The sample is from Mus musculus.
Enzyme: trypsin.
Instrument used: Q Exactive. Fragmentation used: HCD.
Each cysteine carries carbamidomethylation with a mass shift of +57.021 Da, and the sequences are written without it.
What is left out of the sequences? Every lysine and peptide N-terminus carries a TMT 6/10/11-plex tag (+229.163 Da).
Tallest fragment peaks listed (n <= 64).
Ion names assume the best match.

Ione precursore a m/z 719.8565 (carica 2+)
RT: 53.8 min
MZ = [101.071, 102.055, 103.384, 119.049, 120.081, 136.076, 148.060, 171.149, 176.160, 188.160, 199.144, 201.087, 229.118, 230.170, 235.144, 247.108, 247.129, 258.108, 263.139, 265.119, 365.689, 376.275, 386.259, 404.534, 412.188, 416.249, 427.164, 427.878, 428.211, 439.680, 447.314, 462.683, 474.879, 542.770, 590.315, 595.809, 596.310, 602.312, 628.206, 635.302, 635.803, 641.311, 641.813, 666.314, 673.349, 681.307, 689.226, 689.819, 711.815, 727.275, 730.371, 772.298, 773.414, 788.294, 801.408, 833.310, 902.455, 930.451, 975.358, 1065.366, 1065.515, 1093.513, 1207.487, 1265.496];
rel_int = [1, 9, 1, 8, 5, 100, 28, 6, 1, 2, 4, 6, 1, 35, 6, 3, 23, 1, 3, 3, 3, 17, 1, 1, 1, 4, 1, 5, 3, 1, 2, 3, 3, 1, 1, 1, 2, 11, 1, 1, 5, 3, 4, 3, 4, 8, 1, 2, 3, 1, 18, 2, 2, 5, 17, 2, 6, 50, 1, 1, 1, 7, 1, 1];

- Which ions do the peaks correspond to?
  148.060 y1 | 247.129 y2 | 416.249 b1 | 602.312 b3 | 673.349 b4 | 730.371 b5 | 801.408 b6 | 930.451 b7 | 1093.513 b8 | 229.118 y2-H2O | 773.414 a6 | 902.455 a7 | 1065.515 a8 | 171.149 internal VV-CO | 199.144 internal VV | 201.087 internal EA | 235.144 internal YV-CO | 258.108 internal GEA | 263.139 internal YV | 102.055 imm. E | 136.076 imm. Y | 230.170 intact tag

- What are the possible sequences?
  WGEAGAEYVVE
Est. probability: 99%
Other contenders: none close